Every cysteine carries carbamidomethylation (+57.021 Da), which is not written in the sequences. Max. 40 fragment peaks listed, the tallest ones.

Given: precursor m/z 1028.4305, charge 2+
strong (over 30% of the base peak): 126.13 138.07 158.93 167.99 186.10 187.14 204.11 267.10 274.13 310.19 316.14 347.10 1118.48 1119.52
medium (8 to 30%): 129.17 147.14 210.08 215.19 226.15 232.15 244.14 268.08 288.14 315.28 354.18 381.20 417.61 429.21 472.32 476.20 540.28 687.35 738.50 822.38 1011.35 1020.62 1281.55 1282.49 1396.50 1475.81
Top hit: GQ[Deamidated]ELCADYSENTFTEYK, 95%
Mods: deamidation on Q2
Mass error: +2.4 ppm
Marked peaks:
  129.17 y1-H2O
  147.14 y1
  187.14 b2
  288.14 a3
  310.19 y2
  316.14 b3
  429.21 b4
  540.28 y4
  687.35 y5
  1118.48 y9
  1119.52 y9 iso1
  1281.55 y10
  1282.49 y10 iso1
  1396.50 y11

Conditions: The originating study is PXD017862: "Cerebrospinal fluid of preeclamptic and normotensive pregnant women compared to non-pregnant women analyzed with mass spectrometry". In terms of species, the sample is from Homo sapiens. The peptides come from proteins digested with trypsin. MS/MS on Orbitrap Fusion Lumos, fragmentation by HCD. Expect fragment mass errors of up to 0.5 m/z.